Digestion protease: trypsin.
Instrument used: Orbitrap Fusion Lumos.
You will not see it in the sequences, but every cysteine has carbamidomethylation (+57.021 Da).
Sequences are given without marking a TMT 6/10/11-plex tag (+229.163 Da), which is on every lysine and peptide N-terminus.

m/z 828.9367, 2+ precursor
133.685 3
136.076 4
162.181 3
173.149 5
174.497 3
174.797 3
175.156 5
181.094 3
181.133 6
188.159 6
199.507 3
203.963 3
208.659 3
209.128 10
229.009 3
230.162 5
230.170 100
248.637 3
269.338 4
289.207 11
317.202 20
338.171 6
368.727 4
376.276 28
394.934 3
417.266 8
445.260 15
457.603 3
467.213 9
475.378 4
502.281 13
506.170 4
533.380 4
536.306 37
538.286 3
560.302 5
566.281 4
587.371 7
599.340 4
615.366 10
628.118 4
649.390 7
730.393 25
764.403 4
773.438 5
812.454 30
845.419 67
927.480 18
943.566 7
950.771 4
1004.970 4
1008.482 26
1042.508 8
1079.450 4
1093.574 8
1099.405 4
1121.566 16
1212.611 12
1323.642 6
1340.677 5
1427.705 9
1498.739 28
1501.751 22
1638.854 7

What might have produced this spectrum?
SQGLDDYICK (prob. 99%)

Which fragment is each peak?
376.276 y1
536.306 y2
649.390 y3
812.454 y4
927.480 y5
1042.508 y6
1212.611 y8
1340.677 y9
317.202 b1
445.260 b2
502.281 b3
615.366 b4
730.393 b5
845.419 b6
1008.482 b7
1121.566 b8
1323.642 y9-NH3
289.207 a1
417.266 a2
587.371 a4
1093.574 a8
136.076 imm(Y)
230.170 tag ion